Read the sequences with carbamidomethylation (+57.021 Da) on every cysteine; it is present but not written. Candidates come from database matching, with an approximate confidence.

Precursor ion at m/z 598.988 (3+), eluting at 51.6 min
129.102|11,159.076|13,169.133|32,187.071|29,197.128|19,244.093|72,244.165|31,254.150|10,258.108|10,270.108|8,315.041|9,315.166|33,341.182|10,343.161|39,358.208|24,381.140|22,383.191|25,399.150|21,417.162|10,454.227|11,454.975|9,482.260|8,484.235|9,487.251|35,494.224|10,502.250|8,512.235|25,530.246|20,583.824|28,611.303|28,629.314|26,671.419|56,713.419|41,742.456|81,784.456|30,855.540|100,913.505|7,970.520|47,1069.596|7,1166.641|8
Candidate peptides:
#1 Q[Deamidated]GTEIVPVGEALLENPK, very high
Mods: deamidation on Q1
Calculated monoisotopic mass: 1793.9411 Da
Share of listed intensity explained: 63%
Bonds covered: 12 of 16
Fragment annotation: y1-H2O = 129.102, a2 = 159.076, int. VP-CO = 169.133, b2 = 187.071, int. VP = 197.128, int. EN = 244.093, y2 = 244.165, int. PVG = 254.150, int. GEA = 258.108, b3-H2O = 270.108, y3-NH3 = 341.182, y3 = 358.208, int. PVGE = 383.191, b4-H2O = 399.150, b4 = 417.162, int. LENP = 454.227, y4 = 487.251, a5 = 502.250, b5-H2O = 512.235, b5 = 530.246, y11++ = 583.824, b6-H2O = 611.303, b6 = 629.314, y6 = 713.419, y7 = 784.456, y8 = 913.505, y9 = 970.520, y10 = 1069.596, y11 = 1166.641

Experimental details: The sample material stems from Homo sapiens. The digest was prepared with trypsin. Fragmentation was done with HCD.